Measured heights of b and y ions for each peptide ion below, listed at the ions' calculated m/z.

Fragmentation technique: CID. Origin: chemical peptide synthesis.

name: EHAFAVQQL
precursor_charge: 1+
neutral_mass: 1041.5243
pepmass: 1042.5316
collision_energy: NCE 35
MZ: [338.146, 388.219, 485.214, 487.287, 556.251, 558.325, 655.320, 705.393, 776.430, 783.378, 911.437, 913.489]
height: [7, 6, 9, 3, 35, 6, 94, 17, 17, 55, 100, 5]
annotation: ["b3", "y3", "b4", "y4", "b5", "y5", "b6", "y6", "y7", "b7", "b8", "y8"]

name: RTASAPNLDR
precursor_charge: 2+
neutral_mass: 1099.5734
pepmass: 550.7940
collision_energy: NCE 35
MZ: [175.119, 244.135, 258.156, 290.146, 292.661, 307.666, 329.193, 343.185, 349.683, 403.230, 406.225, 416.225, 422.220, 463.738, 472.743, 487.262, 517.273, 584.315, 614.326, 685.363, 698.358, 772.395, 811.442, 843.432, 926.469, 944.480]
height: [30, 1, 1, 1, 1, 1, 1, 1, 1, 2, 2, 3, 1, 2, 1, 18, 2, 1, 8, 4, 11, 5, 9, 9, 100, 26]
annotation: ["y1", "b5²⁺", "b2", "y2", "b6²⁺", "y5²⁺", "b3", "y6²⁺", "b7²⁺", "y3", "b8²⁺", "b4", "y8²⁺", "b9²⁺", "y9²⁺", "b5", "y4", "b6", "y5", "y6", "b7", "y7", "b8", "y8", "b9", "y9"]

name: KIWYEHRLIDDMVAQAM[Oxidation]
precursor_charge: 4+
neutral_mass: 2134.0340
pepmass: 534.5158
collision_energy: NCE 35
MZ: [166.053, 214.636, 286.482, 296.168, 338.515, 360.689, 365.149, 376.210, 428.266, 429.219, 472.564, 507.269, 515.578, 535.254, 563.811, 569.932, 591.329, 631.959, 639.813, 666.295, 669.654, 677.867, 708.342, 720.372, 735.380, 772.863, 781.322, 800.901, 850.435, 854.395, 857.430, 885.953, 896.349, 947.435, 949.983, 985.501, 1009.433, 1013.532, 1122.517, 1126.616, 1239.700, 1278.618, 1354.727, 1415.677, 1469.754, 1600.794]
height: [1, 1, 1, 1, 1, 1, 3, 2, 1, 2, 2, 4, 4, 3, 1, 1, 64, 12, 1, 2, 6, 6, 2, 5, 27, 2, 1, 74, 100, 1, 1, 43, 1, 1, 39, 1, 1, 1, 1, 1, 1, 1, 1, 1, 1, 1]
annotation: ["y1", "b3²⁺", "b6³⁺", "b4²⁺", "b7³⁺", "b5²⁺", "y3", "b8³⁺", "b3", "b6²⁺", "y12³⁺", "b7²⁺", "y13³⁺", "y5", "b8²⁺", "y14³⁺", "b4", "y15³⁺", "y11²⁺", "y6", "y16³⁺", "b10²⁺", "y12²⁺", "b5", "b11²⁺", "y13²⁺", "y7", "b12²⁺", "b13²⁺", "y14²⁺", "b6", "b14²⁺", "y8", "y15²⁺", "b15²⁺", "b16²⁺", "y9", "b7", "y10", "b8", "b9", "y11", "b10", "y12", "b11", "b12"]